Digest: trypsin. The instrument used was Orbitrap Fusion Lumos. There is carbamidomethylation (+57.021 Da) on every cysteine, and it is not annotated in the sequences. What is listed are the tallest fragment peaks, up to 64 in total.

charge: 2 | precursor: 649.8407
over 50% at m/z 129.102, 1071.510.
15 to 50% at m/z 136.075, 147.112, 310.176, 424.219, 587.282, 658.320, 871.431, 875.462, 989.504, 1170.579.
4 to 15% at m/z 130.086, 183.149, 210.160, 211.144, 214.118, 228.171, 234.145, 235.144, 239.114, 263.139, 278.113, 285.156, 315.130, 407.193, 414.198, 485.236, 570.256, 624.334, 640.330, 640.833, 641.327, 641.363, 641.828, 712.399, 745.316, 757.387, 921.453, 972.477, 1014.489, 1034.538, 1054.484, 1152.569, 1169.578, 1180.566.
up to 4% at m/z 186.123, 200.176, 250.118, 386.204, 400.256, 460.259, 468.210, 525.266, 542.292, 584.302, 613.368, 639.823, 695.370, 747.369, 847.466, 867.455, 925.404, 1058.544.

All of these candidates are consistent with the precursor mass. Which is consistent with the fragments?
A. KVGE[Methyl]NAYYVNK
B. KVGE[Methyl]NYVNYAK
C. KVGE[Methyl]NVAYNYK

Option C.

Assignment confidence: 90%
Assignments:
147.11: y1+
310.18: y2+
424.22: y3+
587.28: y4+
658.32: y5+
757.39: y6+
871.43: y7+
1014.49: y8+
1071.51: y9+
1170.58: y10+
228.17: b2+
542.29: b5+
641.36: b6+
712.40: b7+
875.46: b8+
989.50: b9+
1152.57: b10+
129.10: y1-H2O+
130.09: y1-NH3+
407.19: y3-NH3+
570.26: y4-NH3+
1054.48: y9-NH3+
210.16: b2-H2O+
211.14: b2-NH3+
525.27: b5-NH3+
263.14: b5-NH3++
624.33: b6-NH3+
695.37: b7-NH3+
972.48: b9-NH3+
200.18: a2+
613.37: a6+
847.47: a8+
640.83: prec-H2O++
641.33: prec-NH3++
186.12: NV-CO internal
214.12: NV internal
250.12: YN-CO internal
278.11: YN internal
285.16: NVA internal
315.13: GE[Methyl]N internal
414.20: VGE[Methyl]N internal
136.08: Y immonium
641.83: prec-NH3++ isotope